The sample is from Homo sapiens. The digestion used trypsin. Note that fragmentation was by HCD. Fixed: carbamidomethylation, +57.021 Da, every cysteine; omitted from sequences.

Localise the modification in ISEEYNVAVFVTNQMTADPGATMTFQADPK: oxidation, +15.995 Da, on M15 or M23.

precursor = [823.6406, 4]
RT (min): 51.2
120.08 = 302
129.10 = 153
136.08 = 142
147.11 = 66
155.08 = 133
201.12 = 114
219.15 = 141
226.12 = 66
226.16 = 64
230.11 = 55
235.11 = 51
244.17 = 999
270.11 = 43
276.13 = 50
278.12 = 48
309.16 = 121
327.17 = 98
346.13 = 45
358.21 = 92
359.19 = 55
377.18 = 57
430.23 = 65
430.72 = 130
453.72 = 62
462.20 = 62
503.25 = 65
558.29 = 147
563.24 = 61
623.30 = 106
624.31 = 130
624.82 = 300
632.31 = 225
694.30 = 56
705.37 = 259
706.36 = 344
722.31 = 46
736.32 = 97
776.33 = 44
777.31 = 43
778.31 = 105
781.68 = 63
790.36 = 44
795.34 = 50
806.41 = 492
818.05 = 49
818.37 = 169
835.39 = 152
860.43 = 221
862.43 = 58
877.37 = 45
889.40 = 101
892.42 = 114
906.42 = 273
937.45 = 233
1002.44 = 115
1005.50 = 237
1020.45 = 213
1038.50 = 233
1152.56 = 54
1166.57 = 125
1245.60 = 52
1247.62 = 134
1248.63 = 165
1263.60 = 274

Agreement with y8+ at 937.45, y9+ at 1038.50 and y12+ at 1263.60 is found for M15 but not for M23. Modified at M15: ISEEYNVAVFVTNQM[Oxidation]TADPGATMTFQADPK.

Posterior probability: 99%
Matched peaks: y2+ at 244.17, y7+ at 806.41, immonium F at 120.08, y12+ at 1263.60, b8+ at 906.42, b9+ at 1005.50, y8+ at 937.45, y9+ at 1038.50, y12++ at 632.31, b7-NH3+ at 818.37, y1-H2O+ at 129.10, b7+ at 835.39, y5+ at 558.29, immonium Y at 136.08, PG internal at 155.08, y11+ at 1166.57, b2+ at 201.12, y12-H2O++ at 623.30, b8-NH3+ at 889.40, PGAT internal at 327.17, b6+ at 736.32, y1+ at 147.11, PGA internal at 226.12, y4+ at 430.23, y2-H2O+ at 226.16, FQAD internal at 462.20, YNV internal at 377.18, y3+ at 359.19, GAT internal at 230.11, b10+ at 1152.56, y12-H2O+ at 1245.60, FQ internal at 276.13, YN internal at 278.12, SEE internal at 346.13, DPG internal at 270.11